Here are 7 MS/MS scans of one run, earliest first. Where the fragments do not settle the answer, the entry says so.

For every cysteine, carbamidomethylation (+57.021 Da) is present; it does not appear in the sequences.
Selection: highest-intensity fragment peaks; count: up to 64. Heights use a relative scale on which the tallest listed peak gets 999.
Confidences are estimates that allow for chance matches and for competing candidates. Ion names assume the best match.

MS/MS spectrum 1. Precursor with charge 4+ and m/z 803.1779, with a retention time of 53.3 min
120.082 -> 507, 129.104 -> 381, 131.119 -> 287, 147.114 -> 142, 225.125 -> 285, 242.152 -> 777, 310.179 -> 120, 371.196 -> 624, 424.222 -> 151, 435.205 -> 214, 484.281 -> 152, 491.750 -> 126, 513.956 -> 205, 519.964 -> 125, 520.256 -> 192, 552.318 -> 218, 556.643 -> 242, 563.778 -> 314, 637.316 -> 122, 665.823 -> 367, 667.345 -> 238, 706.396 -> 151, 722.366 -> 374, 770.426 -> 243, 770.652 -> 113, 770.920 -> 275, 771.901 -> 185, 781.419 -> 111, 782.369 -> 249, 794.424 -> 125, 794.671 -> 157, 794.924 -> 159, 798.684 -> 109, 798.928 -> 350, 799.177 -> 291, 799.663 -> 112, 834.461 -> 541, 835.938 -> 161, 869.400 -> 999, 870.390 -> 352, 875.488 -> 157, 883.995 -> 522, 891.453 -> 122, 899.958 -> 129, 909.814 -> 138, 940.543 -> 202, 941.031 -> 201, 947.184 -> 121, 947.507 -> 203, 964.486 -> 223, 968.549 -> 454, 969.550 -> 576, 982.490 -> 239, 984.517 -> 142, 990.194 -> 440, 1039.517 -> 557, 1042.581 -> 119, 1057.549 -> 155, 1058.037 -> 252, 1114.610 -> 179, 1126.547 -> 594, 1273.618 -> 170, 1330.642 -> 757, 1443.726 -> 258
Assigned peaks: [(147.114, "y1 +K"), (310.179, "y2 +Y"), (424.222, "y3 +N"), (552.318, "y4 +K"), (667.345, "y5 +D"), (782.369, "y6 +D"), (869.400, "y7 +S"), (435.205, "y7^2+"), (982.490, "y8 +L"), (491.750, "y8^2+"), (1039.517, "y9 +G"), (520.256, "y9^2+"), (1126.547, "y10 +S"), (563.778, "y10^2+"), (1273.618, "y11 +F"), (637.316, "y11^2+"), (1330.642, "y12 +G"), (665.823, "y12^2+"), (1443.726, "y13 +I"), (722.366, "y13^2+"), (771.901, "y14^2+ +V"), (835.938, "y15^2+ +Q"), (899.958, "y16^2+ +Q"), (964.486, "y17^2+ +E"), (947.184, "y25^3+"), (990.194, "y26^3+ +E"), (242.152, "b2 +LQ"), (371.196, "b3 +E"), (484.281, "b4 +I"), (968.549, "b8"), (706.396, "b12^2+"), (770.426, "b13^2+ +Q"), (513.956, "b13^3+"), (834.461, "b14^2+ +Q"), (556.643, "b14^3+"), (883.995, "b15^2+ +V"), (940.543, "b16^2+ +I"), (1042.581, "b18^2+ +GF"), (1114.610, "b20^2+ +SG"), (129.104, "y1-H2O"), (891.453, "y16-NH3^2+"), (225.125, "b2-NH3"), (875.488, "b15-NH3^2+"), (798.684, "precursor-H2O^4+"), (798.928, "precursor-NH3^4+"), (120.082, "imm(F)"), (799.177, "precursor-NH3^4+ M+1")]
Sequences that fit: {"LQEIQKEVKSVEQQVIGFSGLSDDKNYK": "very strong"}

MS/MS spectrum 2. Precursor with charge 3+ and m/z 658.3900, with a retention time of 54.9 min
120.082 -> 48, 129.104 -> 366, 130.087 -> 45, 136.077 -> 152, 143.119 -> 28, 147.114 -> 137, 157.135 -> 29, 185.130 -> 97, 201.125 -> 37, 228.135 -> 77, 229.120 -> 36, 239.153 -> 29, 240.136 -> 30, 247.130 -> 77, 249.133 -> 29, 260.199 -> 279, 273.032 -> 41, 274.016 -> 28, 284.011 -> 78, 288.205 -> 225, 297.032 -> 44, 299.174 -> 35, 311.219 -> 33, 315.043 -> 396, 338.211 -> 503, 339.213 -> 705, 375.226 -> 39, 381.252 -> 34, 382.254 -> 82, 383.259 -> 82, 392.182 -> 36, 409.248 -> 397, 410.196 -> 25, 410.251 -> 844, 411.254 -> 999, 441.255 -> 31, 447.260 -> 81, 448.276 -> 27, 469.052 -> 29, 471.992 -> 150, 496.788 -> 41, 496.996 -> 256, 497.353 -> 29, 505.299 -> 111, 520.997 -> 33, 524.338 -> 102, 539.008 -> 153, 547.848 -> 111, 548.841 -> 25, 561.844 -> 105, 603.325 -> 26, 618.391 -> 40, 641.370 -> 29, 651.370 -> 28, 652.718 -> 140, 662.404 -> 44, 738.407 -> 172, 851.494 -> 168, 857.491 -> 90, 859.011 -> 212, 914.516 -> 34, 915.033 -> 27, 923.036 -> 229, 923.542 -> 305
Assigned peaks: [(147.114, "y1 +K"), (260.199, "y2 +L"), (375.226, "y3 +D"), (651.370, "y5 +YL"), (738.407, "y6 +S"), (851.494, "y7 +L"), (859.011, "y15^2+"), (923.036, "y16^2+ +Q"), (448.276, "b8^2+"), (505.299, "b9^2+ +N"), (561.844, "b10^2+ +I"), (618.391, "b11^2+ +L"), (857.491, "b15^2+"), (129.104, "y1-H2O"), (130.087, "y1-NH3"), (914.516, "y16-NH3^2+"), (239.153, "b2-H2O"), (240.136, "b2-NH3"), (496.788, "b9-NH3^2+"), (652.718, "precursor-NH3^3+"), (299.174, "internal-QAV"), (392.182, "internal-YLD"), (136.077, "imm(Y)"), (923.542, "y16^2+ M+1")]
Sequences that fit: {"KQAVRLAQNILSYLDLK": "very strong"}

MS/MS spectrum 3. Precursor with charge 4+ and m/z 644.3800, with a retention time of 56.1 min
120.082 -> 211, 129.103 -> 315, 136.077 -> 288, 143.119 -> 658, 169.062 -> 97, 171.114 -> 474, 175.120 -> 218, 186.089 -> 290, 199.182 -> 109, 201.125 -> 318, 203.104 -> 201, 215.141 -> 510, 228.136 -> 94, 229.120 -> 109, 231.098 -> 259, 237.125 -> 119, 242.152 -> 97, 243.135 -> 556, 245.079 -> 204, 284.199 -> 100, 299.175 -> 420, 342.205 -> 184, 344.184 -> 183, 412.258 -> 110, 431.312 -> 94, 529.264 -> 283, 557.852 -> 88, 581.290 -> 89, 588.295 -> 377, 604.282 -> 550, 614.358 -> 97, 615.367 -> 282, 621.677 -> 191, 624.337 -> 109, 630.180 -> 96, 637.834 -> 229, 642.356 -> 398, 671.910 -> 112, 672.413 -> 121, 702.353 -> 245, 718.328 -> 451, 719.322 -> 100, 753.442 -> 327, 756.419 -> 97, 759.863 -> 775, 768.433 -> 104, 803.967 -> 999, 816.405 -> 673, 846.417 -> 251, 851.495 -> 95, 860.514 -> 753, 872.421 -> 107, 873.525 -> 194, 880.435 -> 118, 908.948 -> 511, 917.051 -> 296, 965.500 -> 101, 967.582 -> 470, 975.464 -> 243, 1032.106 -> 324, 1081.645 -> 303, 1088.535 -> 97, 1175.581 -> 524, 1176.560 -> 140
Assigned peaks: [(431.312, "y3 +KRK"), (873.525, "y7"), (557.852, "y9^2+ +LK"), (615.367, "y10^2+ +D"), (671.910, "y11^2+ +I"), (753.442, "y12^2+ +Y"), (803.967, "y13^2+ +T"), (860.514, "y14^2+ +I"), (917.051, "y15^2+ +L"), (967.582, "y16^2+ +T"), (1032.106, "y17^2+ +Q[Deamidated]"), (1081.645, "y18^2+ +V"), (171.114, "b2 +AV"), (284.199, "b3 +I"), (851.495, "b15^2+"), (129.103, "y1-H2O"), (624.337, "b6-NH3"), (143.119, "a2"), (342.205, "internal-VIE"), (344.184, "internal-Q[Deamidated]TL"), (136.077, "imm(Y)"), (672.413, "y11^2+ M+1")]
Sequences that fit: {"AVIEVQ[Deamidated]TLITYIDLKEALEKRK": "moderate", "AVIEVQTLITYIDLKEALEKRK isolated at M+1": "very weak"}
A deamidated peptide is hard to tell from a heavier isotope of the unmodified one.

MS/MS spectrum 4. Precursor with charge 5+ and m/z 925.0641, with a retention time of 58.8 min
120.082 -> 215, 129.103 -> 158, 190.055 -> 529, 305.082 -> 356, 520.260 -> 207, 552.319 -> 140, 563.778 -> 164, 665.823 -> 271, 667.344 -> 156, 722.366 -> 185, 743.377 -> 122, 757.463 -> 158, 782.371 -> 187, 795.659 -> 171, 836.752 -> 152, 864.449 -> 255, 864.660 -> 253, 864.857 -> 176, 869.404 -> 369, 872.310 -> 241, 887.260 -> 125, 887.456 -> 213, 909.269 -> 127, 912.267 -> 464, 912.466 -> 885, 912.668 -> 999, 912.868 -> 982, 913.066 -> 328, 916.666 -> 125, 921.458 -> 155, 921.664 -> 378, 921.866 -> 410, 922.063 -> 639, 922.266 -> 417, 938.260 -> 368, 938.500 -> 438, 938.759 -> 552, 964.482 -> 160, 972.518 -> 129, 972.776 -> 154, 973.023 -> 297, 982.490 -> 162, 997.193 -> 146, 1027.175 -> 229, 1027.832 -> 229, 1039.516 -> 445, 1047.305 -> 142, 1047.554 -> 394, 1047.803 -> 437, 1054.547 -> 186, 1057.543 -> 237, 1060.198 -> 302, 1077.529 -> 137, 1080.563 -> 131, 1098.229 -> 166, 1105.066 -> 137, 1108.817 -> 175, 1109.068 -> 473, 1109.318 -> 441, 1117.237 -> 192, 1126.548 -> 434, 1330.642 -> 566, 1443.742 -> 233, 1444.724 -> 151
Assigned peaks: [(552.319, "y4"), (667.344, "y5 +D"), (782.371, "y6 +D"), (869.404, "y7 +S"), (982.490, "y8 +L"), (1039.516, "y9 +G"), (520.260, "y9^2+"), (1126.548, "y10 +S"), (563.778, "y10^2+"), (1330.642, "y12 +GF"), (665.823, "y12^2+"), (722.366, "y13^2+ +I"), (964.482, "y17^2+"), (1057.543, "y19^2+ +SV"), (887.260, "y39^5+"), (190.055, "b1 +[Acetyl]-M[Oxidation]"), (305.082, "b2 +D"), (872.310, "b7"), (836.752, "b21^3+"), (1027.175, "b26^3+"), (1060.198, "b27^3+ +V"), (129.103, "y1-H2O"), (912.267, "precursor-CH4SO^5+"), (921.458, "precursor-H2O^5+"), (921.664, "precursor-NH3^5+"), (120.082, "imm(F)"), (887.456, "y39^5+ M+1"), (912.466, "precursor-CH4SO^5+ M+1"), (912.668, "precursor-CH4SO^5+ M+2"), (912.868, "precursor-CH4SO^5+ M+3"), (921.866, "precursor-NH3^5+ M+1"), (922.063, "precursor-NH3^5+ M+2"), (922.266, "precursor-NH3^5+ M+3")]
Sequences that fit: {"[Acetyl]-M[Oxidation]DMGNQHPSISRLQEIQKEVKSVEQQVIGFSGLSDDKNYK": "strong"}

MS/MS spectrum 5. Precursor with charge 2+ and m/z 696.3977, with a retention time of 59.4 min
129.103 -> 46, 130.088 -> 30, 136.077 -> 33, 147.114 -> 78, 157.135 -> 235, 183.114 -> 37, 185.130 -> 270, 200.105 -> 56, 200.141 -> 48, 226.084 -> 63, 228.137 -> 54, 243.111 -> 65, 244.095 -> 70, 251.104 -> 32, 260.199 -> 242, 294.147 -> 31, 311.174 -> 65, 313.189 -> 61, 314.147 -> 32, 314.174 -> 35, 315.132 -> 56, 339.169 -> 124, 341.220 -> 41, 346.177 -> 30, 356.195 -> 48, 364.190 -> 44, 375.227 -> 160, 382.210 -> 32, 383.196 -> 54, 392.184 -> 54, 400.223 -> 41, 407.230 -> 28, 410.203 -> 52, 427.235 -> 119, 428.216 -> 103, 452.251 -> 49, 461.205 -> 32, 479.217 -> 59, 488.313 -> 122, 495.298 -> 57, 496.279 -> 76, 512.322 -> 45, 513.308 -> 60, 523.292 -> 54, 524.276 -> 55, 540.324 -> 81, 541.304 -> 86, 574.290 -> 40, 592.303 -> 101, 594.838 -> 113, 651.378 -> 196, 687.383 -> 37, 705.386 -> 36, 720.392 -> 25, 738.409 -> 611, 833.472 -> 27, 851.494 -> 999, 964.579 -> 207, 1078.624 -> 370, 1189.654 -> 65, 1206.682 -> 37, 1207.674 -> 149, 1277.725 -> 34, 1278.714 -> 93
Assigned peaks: [(147.114, "y1 +K"), (260.199, "y2 +L"), (375.227, "y3 +D"), (488.313, "y4 +L"), (651.378, "y5 +Y"), (738.409, "y6 +S"), (851.494, "y7 +L"), (964.579, "y8 +I"), (1078.624, "y9 +N"), (1207.674, "y10 +Q[Deamidated]"), (1278.714, "y11 +A"), (185.130, "b2 +LA"), (314.174, "b3 +Q[Deamidated]"), (428.216, "b4 +N"), (541.304, "b5 +I"), (129.103, "y1-H2O"), (130.088, "y1-NH3"), (1189.654, "y10-H2O"), (410.203, "b4-H2O"), (523.292, "b5-H2O"), (524.276, "b5-NH3"), (157.135, "a2"), (400.223, "a4"), (513.308, "a5"), (200.141, "internal-NI-CO"), (228.137, "internal-NI"), (244.095, "internal-Q[Deamidated]N"), (251.104, "internal-SY"), (315.132, "internal-AQ[Deamidated]N"), (341.220, "internal-NIL"), (346.177, "internal-LSY-H2O"), (364.190, "internal-LSY"), (392.184, "internal-YLD"), (479.217, "internal-SYLD"), (136.077, "imm(Y)")]
Sequences that fit: {"LAQ[Deamidated]NILSYLDLK": "strong"}

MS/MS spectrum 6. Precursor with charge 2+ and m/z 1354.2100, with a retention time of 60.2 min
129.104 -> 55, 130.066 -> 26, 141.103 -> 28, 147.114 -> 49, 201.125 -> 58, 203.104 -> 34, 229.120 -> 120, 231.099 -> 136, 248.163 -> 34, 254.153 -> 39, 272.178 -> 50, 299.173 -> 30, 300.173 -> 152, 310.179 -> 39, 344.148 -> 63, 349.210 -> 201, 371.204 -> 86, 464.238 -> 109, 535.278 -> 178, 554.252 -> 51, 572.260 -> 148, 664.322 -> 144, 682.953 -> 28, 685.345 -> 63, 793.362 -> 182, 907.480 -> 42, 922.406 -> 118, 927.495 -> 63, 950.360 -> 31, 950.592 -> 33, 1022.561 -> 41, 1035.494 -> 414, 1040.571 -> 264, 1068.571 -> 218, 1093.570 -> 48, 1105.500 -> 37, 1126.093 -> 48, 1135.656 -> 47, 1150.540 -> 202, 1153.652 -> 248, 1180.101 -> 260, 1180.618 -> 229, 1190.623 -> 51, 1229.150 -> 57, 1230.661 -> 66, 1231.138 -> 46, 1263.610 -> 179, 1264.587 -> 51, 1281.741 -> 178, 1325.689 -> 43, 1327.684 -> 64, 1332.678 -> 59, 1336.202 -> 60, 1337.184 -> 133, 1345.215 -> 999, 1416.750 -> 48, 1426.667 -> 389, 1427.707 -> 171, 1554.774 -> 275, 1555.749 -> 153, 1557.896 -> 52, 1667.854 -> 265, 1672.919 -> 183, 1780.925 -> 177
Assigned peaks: [(147.114, "y1 +K"), (248.163, "y2 +T"), (349.210, "y3 +T"), (464.238, "y4 +D"), (535.278, "y5 +A"), (664.322, "y6 +E"), (793.362, "y7 +E"), (922.406, "y8 +E"), (1035.494, "y9 +L"), (1263.610, "y11 +LD"), (1426.667, "y12 +Y"), (1554.774, "y13 +K"), (1667.854, "y14 +L"), (1780.925, "y15 +L"), (1068.571, "y18^2+ +INK"), (1126.093, "y19^2+ +D"), (1190.623, "y20^2+ +E"), (229.120, "b2 +EV"), (572.260, "b5 +VED"), (685.345, "b6 +I"), (927.495, "b8 +NK"), (1040.571, "b9 +L"), (1153.652, "b10 +L"), (1281.741, "b11 +K"), (1557.896, "b13 +YL"), (1672.919, "b14 +D"), (1022.561, "b17^2+ +LEE"), (1180.101, "b20^2+ +EAD"), (129.104, "y1-H2O"), (1231.138, "y21-H2O^2+"), (310.179, "b3-H2O"), (554.252, "b5-H2O"), (1135.656, "b10-H2O"), (201.125, "a2"), (1345.215, "precursor-H2O^2+"), (203.104, "internal-TT"), (344.148, "internal-VED")]
Sequences that fit: {"EVVEDINKLLKYLDLEEEADTTK": "very strong"}

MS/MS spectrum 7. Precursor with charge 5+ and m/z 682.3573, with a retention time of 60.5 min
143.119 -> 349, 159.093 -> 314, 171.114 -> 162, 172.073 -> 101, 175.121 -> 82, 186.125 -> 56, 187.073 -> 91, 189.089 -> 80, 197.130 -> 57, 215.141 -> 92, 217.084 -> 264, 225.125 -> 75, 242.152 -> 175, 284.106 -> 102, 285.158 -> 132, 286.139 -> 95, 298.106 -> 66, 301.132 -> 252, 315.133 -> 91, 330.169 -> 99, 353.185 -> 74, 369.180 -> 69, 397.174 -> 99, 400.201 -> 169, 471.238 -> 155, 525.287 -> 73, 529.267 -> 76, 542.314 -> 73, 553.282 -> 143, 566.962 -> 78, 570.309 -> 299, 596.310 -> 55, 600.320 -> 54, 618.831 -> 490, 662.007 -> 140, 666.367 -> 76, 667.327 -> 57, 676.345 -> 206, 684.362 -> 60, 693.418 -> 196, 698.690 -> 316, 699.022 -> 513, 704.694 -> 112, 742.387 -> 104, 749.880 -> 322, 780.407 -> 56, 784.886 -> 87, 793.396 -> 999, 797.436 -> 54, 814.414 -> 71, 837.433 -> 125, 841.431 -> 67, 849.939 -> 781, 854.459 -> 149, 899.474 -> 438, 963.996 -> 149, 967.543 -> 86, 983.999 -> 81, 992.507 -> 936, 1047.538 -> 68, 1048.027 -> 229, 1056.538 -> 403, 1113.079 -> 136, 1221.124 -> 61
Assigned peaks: [(175.121, "y1 +R"), (618.831, "y10^2+"), (676.345, "y11^2+ +D"), (749.880, "y12^2+ +F"), (793.396, "y13^2+ +S"), (529.267, "y13^3+"), (849.939, "y14^2+ +L"), (566.962, "y14^3+"), (899.474, "y15^2+ +V"), (963.996, "y16^2+ +E"), (992.507, "y17^2+ +G"), (662.007, "y17^3+"), (1056.538, "y18^2+ +Q"), (704.694, "y18^3+"), (1113.079, "y19^2+ +I"), (742.387, "y19^3+"), (1221.124, "y21^2+ +SE"), (814.414, "y21^3+"), (171.114, "b2 +AV"), (471.238, "b4 +WN"), (570.309, "b5 +V"), (854.459, "b8 +LGN"), (967.543, "b9 +L"), (784.886, "y13-NH3^2+"), (841.431, "y14-NH3^2+"), (983.999, "y17-NH3^2+"), (1047.538, "y18-H2O^2+"), (1048.027, "y18-NH3^2+"), (553.282, "b5-NH3"), (666.367, "b6-NH3"), (837.433, "b8-NH3"), (143.119, "a2"), (542.314, "a5"), (172.073, "internal-GN"), (187.073, "internal-GE"), (189.089, "internal-SE-CO"), (217.084, "internal-SE"), (242.152, "internal-IQ"), (285.158, "internal-LGN"), (301.132, "internal-WN"), (315.133, "internal-QGE"), (330.169, "internal-LSE"), (400.201, "internal-VWN"), (159.093, "imm(W)")]
Sequences that fit: {"AVWNVLGNLSEIQGEVLSFDGNRTDKNYIR": "very strong"}

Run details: Derived from Homo sapiens. Digested with trypsin. Fragmentation by HCD.